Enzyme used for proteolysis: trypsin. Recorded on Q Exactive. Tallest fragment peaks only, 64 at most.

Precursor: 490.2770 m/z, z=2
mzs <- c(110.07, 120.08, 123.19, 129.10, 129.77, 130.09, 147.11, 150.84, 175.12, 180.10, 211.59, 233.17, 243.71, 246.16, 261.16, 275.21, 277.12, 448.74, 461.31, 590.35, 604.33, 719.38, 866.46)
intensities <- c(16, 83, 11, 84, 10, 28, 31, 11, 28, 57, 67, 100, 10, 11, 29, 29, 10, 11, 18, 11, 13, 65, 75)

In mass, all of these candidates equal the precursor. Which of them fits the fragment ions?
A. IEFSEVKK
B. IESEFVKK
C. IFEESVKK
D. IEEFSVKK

Best fit: C
The b and y ions that match come to 4 for A, 3 for B, 7 for C and 4 for D.

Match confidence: 0.99
Fragment annotation:
147.11 → y1
275.21 → y2
461.31 → y4
590.35 → y5
719.38 → y6
866.46 → y7
261.16 → b2
129.10 → y1-H2O
130.09 → y1-NH3
233.17 → a2
277.12 → FE internal
120.08 → Imm-F